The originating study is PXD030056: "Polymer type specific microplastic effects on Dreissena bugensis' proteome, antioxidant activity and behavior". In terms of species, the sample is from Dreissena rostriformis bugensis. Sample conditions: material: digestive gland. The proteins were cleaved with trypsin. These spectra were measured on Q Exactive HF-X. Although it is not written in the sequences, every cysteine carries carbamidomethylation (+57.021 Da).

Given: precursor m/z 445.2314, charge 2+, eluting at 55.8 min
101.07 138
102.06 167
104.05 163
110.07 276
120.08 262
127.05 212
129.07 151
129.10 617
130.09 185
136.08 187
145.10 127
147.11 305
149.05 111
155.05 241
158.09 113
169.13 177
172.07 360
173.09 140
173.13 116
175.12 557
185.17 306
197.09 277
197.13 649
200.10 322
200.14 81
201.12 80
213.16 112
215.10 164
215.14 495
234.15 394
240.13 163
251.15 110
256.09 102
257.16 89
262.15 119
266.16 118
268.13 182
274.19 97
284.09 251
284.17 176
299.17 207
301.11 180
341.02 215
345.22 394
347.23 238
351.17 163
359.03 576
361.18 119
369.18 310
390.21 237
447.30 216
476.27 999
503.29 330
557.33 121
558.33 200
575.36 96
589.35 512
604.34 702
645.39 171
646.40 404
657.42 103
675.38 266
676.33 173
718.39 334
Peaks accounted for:
imm. E: 102.06
imm. M: 104.05
b2-NH3: 155.05
y1-NH3: 158.09
b2: 172.07
y1: 175.12
y2-NH3: 257.16
y2: 274.19
b3-NH3: 284.09
b3: 301.11
y3: 345.22
y4: 476.27
y5: 589.35
y6: 718.39
Leading candidate: GNELMAVR, confident
Molecular formula: C36H64N12O12S
Theoretical neutral mass: 888.4487 Da
Precursor error: -0.5 ppm
Share of listed intensity explained: 28%
Measured neutral mass: 888.448 Da